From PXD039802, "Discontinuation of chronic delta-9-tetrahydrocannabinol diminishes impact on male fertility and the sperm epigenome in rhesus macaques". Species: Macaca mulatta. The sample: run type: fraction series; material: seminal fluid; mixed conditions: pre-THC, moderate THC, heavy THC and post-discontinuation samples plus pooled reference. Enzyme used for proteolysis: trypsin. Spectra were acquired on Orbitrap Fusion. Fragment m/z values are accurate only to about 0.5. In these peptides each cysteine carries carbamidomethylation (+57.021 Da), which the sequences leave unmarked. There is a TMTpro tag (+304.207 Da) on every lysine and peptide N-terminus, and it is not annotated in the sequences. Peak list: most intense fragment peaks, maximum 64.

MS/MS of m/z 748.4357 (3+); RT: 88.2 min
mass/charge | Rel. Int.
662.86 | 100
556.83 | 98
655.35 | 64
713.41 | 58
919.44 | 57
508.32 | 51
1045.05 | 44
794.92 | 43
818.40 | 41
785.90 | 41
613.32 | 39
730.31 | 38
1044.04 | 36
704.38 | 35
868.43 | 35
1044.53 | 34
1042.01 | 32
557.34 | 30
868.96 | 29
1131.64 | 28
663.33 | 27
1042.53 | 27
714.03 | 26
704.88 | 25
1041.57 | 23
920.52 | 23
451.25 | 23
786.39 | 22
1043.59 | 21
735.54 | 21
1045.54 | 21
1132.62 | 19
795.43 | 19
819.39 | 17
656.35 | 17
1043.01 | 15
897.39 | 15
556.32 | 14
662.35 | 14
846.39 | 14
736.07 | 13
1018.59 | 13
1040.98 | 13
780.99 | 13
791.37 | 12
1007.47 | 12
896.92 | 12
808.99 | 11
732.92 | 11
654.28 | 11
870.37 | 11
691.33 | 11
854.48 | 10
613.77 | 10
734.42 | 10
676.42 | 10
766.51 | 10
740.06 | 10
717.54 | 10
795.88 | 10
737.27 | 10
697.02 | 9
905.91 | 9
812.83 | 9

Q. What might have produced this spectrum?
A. EKMDLVTYFGK
ID confidence: 0.99

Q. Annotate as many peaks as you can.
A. 451.25 is y1; 508.32 is y2; 556.83 is b4(2+); 613.32 is b5(2+); 655.35 is y3; 656.35 is y3 iso1; 662.86 is b6(2+); 704.38 is b7-18(2+); 713.41 is b7(2+); 785.90 is b8-18(2+); 794.92 is b8(2+); 818.40 is y4; 819.39 is y4 iso1; 868.43 is b9(2+); 919.44 is y5; 920.52 is y5 iso1; 1018.59 is y6; 1131.64 is y7; 1132.62 is y7 iso1

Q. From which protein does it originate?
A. 2',3'-cyclic-nucleotide 3'-phosphodiesterase (CNP, A0A5K1UN37), residues 312 to 322; the same sequence is also encoded elsewhere (other genes: 1).

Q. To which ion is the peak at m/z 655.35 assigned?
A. The annotation at m/z 655.35 is y3, which stands for the last 3 residues (FGK), charge 1+.

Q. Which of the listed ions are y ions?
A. y1, y2, y3, y4, y5, y6 and y7.

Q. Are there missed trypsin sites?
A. Missed after K2; count 1.